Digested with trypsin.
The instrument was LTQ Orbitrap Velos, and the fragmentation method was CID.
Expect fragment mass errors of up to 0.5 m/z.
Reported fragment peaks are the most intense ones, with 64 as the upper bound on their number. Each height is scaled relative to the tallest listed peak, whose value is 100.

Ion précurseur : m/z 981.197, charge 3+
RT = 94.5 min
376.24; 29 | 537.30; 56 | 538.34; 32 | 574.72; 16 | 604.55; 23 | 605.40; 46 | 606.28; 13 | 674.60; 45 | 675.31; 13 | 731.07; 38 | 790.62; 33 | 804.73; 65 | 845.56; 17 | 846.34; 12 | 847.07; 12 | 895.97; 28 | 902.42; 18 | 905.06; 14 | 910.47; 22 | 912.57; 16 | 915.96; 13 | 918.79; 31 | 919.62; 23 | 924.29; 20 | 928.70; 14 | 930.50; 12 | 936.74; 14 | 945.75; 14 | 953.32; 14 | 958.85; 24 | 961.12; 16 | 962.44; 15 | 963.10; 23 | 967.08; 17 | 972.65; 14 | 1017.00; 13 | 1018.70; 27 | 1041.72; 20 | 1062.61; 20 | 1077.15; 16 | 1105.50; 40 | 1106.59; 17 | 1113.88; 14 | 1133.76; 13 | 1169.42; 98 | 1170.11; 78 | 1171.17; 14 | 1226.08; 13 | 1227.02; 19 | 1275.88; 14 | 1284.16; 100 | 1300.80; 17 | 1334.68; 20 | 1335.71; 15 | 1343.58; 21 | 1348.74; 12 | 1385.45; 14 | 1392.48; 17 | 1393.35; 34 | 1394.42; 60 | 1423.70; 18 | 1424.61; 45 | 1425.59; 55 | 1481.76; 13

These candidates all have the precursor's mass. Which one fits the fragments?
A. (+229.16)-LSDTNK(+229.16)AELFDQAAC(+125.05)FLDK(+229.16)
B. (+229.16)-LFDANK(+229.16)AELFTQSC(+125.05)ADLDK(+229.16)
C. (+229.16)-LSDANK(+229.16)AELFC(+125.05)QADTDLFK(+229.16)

B.

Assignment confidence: confident
Peak assignments:
y(16)²⁺ 1169.42
b(10)²⁺ 804.73
b(3) 605.40
b(8)²⁺ 674.60
y(7) 1105.50
b(9)²⁺ 731.07
y(5) or b(5) 790.62
y(1) 376.24
y(6) 1018.70
y(3) 604.55
y(9) 1334.68
y(17)²⁺ 1227.02
y(7) 13C 1106.59
b(6)²⁺ 574.72
y(9) 13C 1335.71
y(15)²⁺ 1133.76
b(3) 13C 606.28
y(10) 1481.76